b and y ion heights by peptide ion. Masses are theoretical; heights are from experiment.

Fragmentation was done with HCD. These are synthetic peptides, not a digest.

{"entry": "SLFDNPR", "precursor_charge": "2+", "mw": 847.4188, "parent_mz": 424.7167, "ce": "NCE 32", "data": [[175.12, 40, "y1"], [201.12, 15, "b2"], [272.17, 15, "y2"], [386.21, 35, "y3"], [501.24, 31, "y4"], [648.31, 100, "y5"]]}

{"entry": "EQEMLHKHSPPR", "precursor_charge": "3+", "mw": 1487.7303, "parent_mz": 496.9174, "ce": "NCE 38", "data": [[175.12, 19, "y1"], [185.12, 3, "y3++"], [258.11, 6, "b2"], [272.17, 11, "y2"], [297.16, 19, "y5++"], [361.21, 6, "y6++"], [369.22, 58, "y3"], [387.15, 2, "b3"], [429.74, 38, "y7++"], [456.26, 81, "y4"], [486.28, 17, "y8++"], [551.80, 15, "y9++"], [593.32, 100, "y5"], [616.32, 17, "y10++"], [680.35, 1, "y11++"], [721.41, 50, "y6"], [858.47, 14, "y7"], [971.55, 3, "y8"]]}

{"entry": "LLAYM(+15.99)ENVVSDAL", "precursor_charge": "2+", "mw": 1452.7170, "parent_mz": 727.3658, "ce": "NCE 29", "data": [[132.10, 26, "y1"], [203.14, 43, "y2"], [227.18, 21, "b2"], [298.21, 10, "b3"], [318.17, 6, "y3"], [405.20, 11, "y4"], [461.28, 3, "b4"], [504.27, 5, "y5"], [608.31, 6, "b5"], [737.35, 4, "b6"], [851.40, 32, "b7"], [950.47, 100, "b8"], [1049.53, 20, "b9"], [1251.59, 9, "b11"], [1322.63, 3, "b12"]]}